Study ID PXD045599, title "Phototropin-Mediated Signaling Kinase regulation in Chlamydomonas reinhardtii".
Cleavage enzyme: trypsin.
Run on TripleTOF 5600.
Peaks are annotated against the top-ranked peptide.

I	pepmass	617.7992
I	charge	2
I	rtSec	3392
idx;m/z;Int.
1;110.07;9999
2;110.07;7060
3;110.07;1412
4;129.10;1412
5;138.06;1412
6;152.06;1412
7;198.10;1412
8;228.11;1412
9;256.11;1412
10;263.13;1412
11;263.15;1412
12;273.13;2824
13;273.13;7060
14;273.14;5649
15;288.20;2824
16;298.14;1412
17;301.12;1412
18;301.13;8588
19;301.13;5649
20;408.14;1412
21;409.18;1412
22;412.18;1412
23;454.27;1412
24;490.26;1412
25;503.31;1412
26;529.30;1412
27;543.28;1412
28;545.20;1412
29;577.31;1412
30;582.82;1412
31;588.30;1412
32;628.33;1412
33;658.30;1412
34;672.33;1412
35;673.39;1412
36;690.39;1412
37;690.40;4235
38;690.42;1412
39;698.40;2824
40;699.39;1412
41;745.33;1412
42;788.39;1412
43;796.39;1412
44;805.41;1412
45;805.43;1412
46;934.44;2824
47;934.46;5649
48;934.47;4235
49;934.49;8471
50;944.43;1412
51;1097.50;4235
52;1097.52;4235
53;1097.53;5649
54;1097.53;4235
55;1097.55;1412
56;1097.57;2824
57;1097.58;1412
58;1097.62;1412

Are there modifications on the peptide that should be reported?
No, nothing to report.

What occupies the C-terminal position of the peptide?
F, that is, phenylalanine.

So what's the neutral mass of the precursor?
Evaluating 2 × (m/z − 1.00728) gives 1233.584 Da.

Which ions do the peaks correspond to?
{"Imm-H": 110.07, "a2+": 273.13, "b2+": 301.13, "int YED": 408.14, "b4+": 545.20, "y5+": 577.31, "y6+": 690.40, "y7-NH3+": 788.39, "y7+": 805.43, "y8+": 934.46, "y9+": 1097.53}

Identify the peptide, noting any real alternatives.
HYEDLSARPF
P(correct): 0.99
Could also be: nothing close

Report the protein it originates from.
Nucleoside diphosphate kinase (CHLRE_16g650550v5, A8J9H8), residues 50 to 59.

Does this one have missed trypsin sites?
No site was missed.